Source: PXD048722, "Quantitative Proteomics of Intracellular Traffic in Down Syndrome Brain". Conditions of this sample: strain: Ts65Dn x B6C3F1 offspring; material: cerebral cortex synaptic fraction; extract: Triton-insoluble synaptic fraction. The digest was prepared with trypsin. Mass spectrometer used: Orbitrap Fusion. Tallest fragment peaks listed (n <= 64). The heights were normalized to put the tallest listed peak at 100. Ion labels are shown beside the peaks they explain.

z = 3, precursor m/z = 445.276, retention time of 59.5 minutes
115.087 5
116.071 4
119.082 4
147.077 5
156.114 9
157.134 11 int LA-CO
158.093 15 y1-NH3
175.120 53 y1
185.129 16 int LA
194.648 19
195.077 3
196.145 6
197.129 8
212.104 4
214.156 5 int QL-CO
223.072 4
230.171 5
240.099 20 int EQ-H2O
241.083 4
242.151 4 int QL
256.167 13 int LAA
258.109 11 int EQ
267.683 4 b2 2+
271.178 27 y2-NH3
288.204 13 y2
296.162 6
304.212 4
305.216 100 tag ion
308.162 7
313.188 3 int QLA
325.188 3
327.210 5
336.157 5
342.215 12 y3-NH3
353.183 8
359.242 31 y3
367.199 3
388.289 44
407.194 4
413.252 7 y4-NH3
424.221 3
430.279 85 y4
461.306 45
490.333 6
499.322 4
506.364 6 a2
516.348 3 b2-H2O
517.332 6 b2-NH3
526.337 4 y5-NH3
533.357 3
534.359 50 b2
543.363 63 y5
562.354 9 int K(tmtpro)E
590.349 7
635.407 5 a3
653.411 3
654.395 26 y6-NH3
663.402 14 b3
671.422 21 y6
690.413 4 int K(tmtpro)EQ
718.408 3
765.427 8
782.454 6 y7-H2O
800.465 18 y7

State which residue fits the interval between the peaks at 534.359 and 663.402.
Taking the difference yields 129.043, in agreement with glutamate (E), residue mass 129.043.

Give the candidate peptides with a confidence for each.
TK(tmtpro)EQLAALR (firm, 99%)

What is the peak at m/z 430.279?
You are looking at y4 at m/z 430.279, which corresponds to the last 4 residues (AALR), charge 1+.

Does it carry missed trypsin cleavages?
1; cleavage was missed after K2.

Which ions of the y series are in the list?
y1, y2, y3, y4, y5, y6 and y7.